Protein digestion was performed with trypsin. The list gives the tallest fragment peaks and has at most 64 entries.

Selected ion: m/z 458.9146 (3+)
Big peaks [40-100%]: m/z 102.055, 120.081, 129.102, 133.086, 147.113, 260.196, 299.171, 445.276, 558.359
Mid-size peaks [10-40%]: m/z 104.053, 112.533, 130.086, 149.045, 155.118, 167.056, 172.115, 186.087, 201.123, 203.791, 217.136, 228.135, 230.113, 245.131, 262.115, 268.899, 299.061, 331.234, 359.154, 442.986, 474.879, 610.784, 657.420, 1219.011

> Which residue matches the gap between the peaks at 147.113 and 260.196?
Here the gap is 113.083, a match for leucine or isoleucine (L/I) with its residue mass of 113.084.

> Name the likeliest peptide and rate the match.
MLTQEDVLNALK (99%)

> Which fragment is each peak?
ion	m/z
imm(E)	102.055
imm(M)	104.053
y1-H2O	129.102
y1-NH3	130.086
y1	147.113
a2	217.136
b2	245.131
y2	260.196
int LNA	299.171
y3	331.234
int TQE	359.154
y4	445.276
y5	558.359

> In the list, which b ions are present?
b2.

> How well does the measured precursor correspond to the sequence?
The deviation from the calculated m/z of 458.9148 is -0.3 ppm.

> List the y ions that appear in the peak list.
y1, y2, y3, y4 and y5.

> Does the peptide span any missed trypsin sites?
Zero missed sites.